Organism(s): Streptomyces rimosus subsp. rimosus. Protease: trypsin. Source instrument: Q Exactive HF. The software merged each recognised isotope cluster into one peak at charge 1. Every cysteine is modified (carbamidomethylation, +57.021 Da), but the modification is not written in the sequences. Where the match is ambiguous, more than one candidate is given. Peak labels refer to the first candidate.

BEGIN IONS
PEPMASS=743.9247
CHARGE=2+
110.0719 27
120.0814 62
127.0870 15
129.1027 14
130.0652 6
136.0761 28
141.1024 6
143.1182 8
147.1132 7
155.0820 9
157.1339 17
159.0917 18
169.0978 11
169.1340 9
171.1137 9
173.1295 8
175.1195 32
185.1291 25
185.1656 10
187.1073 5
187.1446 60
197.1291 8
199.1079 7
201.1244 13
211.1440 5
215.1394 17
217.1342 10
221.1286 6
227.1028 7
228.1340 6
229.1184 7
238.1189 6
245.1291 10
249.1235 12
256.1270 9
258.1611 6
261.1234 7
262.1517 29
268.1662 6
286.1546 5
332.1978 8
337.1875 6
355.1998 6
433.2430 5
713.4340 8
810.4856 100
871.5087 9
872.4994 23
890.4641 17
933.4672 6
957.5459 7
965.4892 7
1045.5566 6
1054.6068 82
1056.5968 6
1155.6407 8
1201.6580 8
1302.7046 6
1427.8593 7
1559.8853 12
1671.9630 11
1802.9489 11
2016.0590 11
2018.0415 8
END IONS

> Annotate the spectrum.
ion	m/z
y1	175.1195
y7	713.4340
y8	810.4856
y9	957.5459
y10	1054.6068
b2	185.1291
b3	332.1978
b4	433.2430
a2	157.1339
immonium F	120.0814

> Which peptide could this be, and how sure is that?
1. ALFTPFPPVVATAR	0.99

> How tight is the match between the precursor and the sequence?
A theoretical m/z of 743.9245 puts the error at +0.3 ppm.

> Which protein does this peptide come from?
Pyridine nucleotide-disulfide oxidoreductase domain-containing protein 2 (carC, A0ABY3YUZ9), residues 138 to 151.

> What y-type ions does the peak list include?
y1, y7, y8, y9 and y10.

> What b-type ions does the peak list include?
b2, b3 and b4.